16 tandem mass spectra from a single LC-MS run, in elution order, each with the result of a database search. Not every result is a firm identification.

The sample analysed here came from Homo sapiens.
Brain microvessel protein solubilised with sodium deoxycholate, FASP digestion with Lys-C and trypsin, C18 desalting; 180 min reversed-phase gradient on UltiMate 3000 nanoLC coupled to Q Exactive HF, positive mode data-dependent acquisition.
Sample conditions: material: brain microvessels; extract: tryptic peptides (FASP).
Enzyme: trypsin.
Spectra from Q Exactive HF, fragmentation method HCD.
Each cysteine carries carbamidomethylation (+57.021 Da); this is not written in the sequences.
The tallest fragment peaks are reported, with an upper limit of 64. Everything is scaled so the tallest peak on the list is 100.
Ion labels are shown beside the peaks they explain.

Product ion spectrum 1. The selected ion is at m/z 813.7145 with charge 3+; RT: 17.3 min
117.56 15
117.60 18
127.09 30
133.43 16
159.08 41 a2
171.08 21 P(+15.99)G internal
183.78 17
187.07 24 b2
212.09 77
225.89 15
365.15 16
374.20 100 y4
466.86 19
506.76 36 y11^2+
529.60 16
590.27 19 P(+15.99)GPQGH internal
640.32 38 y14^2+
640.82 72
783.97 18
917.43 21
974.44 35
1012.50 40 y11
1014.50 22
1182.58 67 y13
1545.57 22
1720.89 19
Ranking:
1. GEP(+15.99)GPQGHAGAQGPP(+15.99)GPP(+15.99)GINGSP(+15.99)GGK: very weak, 35%

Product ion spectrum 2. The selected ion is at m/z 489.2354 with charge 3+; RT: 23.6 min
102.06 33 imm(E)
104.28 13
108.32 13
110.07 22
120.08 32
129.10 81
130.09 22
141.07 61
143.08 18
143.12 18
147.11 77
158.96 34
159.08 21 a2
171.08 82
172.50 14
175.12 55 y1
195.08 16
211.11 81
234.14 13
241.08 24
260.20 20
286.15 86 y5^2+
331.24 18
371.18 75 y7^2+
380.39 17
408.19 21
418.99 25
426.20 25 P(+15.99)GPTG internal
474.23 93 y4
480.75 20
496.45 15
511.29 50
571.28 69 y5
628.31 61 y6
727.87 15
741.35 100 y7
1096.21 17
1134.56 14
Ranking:
1. GEP(+15.99)GPTGLP(+15.99)GPP(+15.99)GER: very weak, 35%

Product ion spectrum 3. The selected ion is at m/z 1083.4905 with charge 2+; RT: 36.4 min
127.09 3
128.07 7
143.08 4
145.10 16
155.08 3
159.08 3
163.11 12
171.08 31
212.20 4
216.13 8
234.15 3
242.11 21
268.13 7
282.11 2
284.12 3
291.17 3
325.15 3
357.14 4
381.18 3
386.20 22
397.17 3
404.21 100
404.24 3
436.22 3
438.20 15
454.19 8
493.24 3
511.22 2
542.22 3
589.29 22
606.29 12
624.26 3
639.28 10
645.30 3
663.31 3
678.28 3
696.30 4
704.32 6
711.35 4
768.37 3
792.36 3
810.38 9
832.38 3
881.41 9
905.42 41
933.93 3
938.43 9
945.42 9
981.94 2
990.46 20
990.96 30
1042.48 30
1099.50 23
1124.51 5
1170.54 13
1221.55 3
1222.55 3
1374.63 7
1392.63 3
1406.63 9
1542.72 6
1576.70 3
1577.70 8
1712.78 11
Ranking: no peptide assigned

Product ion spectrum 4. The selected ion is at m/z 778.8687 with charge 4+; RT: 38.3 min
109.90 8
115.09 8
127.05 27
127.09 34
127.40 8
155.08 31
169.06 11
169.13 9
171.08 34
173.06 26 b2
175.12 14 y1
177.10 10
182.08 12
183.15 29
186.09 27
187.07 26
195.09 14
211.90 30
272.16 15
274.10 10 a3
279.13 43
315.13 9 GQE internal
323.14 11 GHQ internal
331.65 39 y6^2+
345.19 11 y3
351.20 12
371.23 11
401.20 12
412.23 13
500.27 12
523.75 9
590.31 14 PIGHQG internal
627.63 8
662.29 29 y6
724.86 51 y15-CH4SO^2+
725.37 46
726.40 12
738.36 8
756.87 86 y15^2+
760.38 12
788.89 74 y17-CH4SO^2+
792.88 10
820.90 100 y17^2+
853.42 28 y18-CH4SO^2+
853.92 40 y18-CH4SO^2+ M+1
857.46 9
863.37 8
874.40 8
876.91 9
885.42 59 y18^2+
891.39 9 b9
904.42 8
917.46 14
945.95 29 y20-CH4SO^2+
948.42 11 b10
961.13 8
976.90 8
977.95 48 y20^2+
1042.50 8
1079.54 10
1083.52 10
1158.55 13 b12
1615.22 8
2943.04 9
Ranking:
1. GDEGPIGHQGPIGQEGAP(+15.99)GRP(+15.99)GSPGLP(+15.99)GM(+15.99)P(+15.99)GR: very weak, 10%
2. GDEGPIGHQGPIGQEGAP(+15.99)GRPGSP(+15.99)GLP(+15.99)GM(+15.99)P(+15.99)GR: very weak, 10%
3. GDEGPIGHQGPIGQEGAPGRP(+15.99)GSP(+15.99)GLP(+15.99)GM(+15.99)P(+15.99)GR: very weak, 10%
The peaks do not settle the modification site.

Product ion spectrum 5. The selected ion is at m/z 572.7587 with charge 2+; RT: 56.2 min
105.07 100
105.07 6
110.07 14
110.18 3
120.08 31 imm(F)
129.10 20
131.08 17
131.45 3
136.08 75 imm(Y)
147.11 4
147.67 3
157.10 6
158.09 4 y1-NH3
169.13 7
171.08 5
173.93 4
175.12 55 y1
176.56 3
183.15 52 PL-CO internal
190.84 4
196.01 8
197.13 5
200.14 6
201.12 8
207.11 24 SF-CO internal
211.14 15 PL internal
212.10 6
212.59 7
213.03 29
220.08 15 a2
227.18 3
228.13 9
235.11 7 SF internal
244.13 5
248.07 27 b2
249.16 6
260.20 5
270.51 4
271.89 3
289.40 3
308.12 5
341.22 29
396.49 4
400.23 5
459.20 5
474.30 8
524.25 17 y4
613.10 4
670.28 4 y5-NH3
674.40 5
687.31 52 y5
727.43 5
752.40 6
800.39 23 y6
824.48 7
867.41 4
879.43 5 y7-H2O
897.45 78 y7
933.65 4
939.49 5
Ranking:
1. SCPLYSFDR: very strong, 99%
Monoisotopic mass: 1143.5019 Da

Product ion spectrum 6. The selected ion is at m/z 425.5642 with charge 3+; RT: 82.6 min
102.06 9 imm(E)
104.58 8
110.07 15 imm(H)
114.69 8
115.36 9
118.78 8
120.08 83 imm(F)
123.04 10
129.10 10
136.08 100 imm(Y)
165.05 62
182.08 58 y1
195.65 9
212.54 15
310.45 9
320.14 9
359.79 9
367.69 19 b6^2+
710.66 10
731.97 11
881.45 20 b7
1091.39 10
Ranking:
1. KPEHELFLVY: strong, 85%
Monoisotopic mass: 1273.6707 Da

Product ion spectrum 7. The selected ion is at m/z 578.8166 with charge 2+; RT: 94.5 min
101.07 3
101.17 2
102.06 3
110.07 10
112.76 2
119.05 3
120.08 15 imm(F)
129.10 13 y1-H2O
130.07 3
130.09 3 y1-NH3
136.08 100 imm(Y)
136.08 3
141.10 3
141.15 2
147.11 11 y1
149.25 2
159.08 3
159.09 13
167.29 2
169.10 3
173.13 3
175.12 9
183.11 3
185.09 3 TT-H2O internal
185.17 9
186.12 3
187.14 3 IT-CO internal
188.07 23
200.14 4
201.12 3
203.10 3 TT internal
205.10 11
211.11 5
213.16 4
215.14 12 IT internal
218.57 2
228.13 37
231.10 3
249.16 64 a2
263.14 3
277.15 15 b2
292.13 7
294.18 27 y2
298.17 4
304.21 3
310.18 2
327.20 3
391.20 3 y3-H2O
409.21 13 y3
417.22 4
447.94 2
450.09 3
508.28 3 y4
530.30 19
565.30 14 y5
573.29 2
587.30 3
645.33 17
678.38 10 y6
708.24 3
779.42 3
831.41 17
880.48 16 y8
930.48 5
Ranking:
1. YITTIGVDFK: very strong, 99%
Monoisotopic mass: 1155.6176 Da

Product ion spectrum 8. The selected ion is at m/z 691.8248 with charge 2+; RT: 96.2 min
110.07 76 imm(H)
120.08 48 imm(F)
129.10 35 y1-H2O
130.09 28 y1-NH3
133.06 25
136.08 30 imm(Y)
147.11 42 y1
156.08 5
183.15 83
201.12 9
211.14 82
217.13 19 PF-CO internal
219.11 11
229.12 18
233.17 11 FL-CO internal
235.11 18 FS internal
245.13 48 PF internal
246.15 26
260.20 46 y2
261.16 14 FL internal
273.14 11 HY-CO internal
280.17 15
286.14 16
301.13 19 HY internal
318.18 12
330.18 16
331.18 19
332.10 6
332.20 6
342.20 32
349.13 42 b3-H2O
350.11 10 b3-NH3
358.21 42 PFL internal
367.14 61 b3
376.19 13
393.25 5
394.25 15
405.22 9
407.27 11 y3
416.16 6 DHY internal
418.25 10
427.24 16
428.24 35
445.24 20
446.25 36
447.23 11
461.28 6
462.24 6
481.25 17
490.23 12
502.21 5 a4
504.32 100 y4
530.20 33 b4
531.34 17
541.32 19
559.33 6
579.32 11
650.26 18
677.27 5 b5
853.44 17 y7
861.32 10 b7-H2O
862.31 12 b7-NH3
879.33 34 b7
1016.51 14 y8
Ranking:
1. NDHYFSDPFLK: very strong, 99%
Monoisotopic mass: 1381.6303 Da

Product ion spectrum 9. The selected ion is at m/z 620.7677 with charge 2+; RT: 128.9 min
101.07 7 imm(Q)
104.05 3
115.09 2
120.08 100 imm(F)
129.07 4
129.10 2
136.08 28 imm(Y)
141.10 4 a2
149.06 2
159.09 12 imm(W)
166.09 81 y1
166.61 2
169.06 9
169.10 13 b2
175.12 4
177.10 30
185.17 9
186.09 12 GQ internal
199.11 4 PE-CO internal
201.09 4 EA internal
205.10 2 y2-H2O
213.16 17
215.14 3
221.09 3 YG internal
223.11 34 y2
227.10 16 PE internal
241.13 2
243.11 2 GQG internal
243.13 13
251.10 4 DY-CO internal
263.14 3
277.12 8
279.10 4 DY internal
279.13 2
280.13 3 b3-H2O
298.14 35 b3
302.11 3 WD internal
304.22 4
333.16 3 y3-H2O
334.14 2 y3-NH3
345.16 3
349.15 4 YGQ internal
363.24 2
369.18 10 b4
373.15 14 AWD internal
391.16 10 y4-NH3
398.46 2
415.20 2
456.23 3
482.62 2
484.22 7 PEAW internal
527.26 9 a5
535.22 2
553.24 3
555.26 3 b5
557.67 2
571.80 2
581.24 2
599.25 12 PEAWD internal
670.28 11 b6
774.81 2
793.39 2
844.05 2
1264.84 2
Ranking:
1. APEAWDYGQGF: very strong, 99%
Monoisotopic mass: 1239.5197 Da

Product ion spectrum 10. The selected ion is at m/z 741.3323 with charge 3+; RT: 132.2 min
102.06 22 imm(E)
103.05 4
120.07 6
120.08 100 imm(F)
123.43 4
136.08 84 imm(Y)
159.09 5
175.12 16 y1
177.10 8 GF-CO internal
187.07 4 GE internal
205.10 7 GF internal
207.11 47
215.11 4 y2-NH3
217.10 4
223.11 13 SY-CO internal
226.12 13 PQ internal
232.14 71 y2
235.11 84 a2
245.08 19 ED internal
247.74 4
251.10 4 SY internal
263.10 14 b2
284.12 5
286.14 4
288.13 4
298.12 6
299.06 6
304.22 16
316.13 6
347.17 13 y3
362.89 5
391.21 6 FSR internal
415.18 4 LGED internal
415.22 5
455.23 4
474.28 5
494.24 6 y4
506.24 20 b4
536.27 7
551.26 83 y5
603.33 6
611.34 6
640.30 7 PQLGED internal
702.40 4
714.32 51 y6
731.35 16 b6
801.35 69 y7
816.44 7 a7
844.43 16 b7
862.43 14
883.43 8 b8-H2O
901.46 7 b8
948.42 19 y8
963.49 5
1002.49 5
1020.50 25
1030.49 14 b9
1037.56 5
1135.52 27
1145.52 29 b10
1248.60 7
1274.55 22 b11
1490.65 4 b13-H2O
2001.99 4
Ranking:
1. DFSRPQLGEDEFSYGFDGR: very strong, 99%
Monoisotopic mass: 2220.9712 Da

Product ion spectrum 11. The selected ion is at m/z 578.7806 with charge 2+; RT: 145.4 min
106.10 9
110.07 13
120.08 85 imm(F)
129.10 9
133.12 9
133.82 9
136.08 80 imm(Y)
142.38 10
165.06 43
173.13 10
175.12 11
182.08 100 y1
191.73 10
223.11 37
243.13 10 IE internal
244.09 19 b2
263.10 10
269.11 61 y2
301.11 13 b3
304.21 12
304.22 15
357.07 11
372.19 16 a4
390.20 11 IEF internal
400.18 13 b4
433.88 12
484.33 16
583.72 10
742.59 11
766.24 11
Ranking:
1. NEGVIEFVSY: very strong, 99%
Monoisotopic mass: 1155.5448 Da

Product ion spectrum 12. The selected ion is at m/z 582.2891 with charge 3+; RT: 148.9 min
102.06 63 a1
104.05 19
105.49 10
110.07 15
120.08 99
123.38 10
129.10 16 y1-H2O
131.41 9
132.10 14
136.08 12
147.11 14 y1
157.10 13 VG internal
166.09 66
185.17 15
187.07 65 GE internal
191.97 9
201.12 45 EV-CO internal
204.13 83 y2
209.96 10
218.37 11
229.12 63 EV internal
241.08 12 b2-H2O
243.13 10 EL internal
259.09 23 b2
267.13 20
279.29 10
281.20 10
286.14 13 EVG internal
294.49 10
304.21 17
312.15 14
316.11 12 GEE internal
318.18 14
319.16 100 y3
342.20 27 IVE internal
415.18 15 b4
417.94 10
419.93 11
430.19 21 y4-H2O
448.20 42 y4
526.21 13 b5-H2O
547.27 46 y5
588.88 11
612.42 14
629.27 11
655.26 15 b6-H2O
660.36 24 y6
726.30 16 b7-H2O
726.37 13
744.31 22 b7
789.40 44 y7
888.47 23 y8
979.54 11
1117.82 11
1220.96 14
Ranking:
1. EEVGEEAIVELVEN(+0.98)GK: very strong, 99%
Monoisotopic mass: 1743.8414 Da

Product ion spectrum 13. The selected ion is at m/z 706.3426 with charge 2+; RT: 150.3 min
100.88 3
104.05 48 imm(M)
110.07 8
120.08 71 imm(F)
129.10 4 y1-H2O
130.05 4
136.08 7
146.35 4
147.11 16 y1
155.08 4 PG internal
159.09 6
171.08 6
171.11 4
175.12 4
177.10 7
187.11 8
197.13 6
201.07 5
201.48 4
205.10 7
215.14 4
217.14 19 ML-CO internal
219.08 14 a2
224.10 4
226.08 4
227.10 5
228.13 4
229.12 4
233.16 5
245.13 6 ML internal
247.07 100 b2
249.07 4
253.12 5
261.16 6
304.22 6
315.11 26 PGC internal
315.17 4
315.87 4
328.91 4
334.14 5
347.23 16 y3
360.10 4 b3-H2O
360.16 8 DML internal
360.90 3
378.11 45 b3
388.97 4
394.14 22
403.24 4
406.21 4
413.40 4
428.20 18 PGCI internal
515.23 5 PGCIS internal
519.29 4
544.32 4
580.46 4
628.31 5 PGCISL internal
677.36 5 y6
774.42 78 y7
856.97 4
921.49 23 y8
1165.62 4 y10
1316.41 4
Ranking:
1. MDMLFPGCISLK: very strong, 99%
Monoisotopic mass: 1410.6710 Da

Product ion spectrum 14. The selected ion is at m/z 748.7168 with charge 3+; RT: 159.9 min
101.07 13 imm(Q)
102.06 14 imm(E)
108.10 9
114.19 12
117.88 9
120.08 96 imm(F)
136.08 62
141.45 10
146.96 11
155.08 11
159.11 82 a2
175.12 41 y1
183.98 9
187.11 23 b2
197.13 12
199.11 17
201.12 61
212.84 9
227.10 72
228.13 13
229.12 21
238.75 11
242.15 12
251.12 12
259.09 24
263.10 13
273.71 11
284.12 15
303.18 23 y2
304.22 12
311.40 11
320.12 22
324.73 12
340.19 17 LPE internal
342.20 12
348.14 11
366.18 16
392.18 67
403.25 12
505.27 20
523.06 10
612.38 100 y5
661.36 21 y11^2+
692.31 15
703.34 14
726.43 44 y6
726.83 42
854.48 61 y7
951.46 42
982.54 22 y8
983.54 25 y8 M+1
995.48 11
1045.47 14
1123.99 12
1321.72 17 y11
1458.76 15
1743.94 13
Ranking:
1. SVEEFMSLPELQQNPLVQR: strong, 90%
Monoisotopic mass: 2243.1256 Da

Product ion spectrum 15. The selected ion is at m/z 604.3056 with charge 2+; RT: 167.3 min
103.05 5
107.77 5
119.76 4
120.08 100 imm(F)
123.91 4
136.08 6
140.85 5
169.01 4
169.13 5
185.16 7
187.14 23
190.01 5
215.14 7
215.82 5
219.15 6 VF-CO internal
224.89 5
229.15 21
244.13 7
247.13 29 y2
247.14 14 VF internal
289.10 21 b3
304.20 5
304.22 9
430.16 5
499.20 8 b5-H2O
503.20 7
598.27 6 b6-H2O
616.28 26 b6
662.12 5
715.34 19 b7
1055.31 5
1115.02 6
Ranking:
1. CGALDVVFVID: strong, 85%
Monoisotopic mass: 1206.5955 Da

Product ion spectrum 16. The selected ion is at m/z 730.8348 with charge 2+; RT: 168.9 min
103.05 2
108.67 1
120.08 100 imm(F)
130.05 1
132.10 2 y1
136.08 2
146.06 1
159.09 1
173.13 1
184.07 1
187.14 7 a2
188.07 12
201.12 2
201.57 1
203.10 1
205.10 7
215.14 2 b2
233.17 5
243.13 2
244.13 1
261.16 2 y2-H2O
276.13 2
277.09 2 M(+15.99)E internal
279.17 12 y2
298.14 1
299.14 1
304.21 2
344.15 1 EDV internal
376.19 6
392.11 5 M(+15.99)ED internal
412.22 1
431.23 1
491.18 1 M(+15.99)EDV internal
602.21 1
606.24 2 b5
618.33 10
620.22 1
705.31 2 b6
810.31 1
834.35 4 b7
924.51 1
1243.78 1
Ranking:
1. TLM(+15.99)EDVENSFFL: strong, 85%
Monoisotopic mass: 1459.6541 Da